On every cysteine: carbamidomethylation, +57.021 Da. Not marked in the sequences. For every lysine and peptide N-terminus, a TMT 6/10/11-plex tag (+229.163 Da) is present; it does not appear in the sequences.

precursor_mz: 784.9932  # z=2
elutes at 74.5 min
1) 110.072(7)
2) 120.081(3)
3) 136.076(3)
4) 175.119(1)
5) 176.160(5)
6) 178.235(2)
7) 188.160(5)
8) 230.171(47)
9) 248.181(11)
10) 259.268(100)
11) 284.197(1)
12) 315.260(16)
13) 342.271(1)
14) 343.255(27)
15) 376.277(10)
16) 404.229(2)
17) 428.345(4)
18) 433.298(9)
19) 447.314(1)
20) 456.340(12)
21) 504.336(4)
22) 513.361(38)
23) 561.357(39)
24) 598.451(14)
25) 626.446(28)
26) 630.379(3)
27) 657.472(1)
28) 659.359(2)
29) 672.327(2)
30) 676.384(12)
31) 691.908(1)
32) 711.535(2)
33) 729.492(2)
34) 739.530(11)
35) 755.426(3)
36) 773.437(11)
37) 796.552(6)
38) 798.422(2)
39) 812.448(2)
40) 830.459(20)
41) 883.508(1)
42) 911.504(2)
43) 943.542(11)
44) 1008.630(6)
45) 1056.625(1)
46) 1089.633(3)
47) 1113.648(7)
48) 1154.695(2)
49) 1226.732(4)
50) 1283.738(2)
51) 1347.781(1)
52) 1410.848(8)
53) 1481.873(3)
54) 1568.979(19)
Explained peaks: 376.277 (y1+ +K), 433.298 (y2+ +G), 504.336 (y3+ +A), 561.357 (y4+ +G), 676.384 (y5+ +N[+0.9840]), 773.437 (y6+ +P), 830.459 (y7+ +G), 943.542 (y8+ +I), 1056.625 (y9+ +I), 1113.648 (y10+ +G), 1226.732 (y11+ +I), 343.255 (b1+ +L), 456.340 (b2+ +I), 513.361 (b3+ +G), 626.446 (b4+ +I), 739.530 (b5+ +I), 796.552 (b6+ +G), 1008.630 (b8+ +PN[+0.9840]), 659.359 (y5-NH3+), 315.260 (a1+), 428.345 (a2+), 598.451 (a4+), 711.535 (a5+), 1568.979 (parent+), 284.197 (int IGI), 230.171 (intact tag)
Possible peptides:
1) LIGIIGPN[+0.9840]GAGK (prob. 99%)
Formula: C66[13C]8H127N15[15N]2O19
Precursor error: +1.0 ppm
Share of listed intensity explained: 67%
Cleavages seen: 11 of 11
Protein: Manganese transport system ATP-binding protein MntB (mntB, O34338)
Measured neutral mass: 1567.972 Da

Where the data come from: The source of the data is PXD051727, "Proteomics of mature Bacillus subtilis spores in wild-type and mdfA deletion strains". Species of origin: Bacillus subtilis PY79. The sample was digested using trypsin. The experiment used Orbitrap Fusion as its mass spectrometer.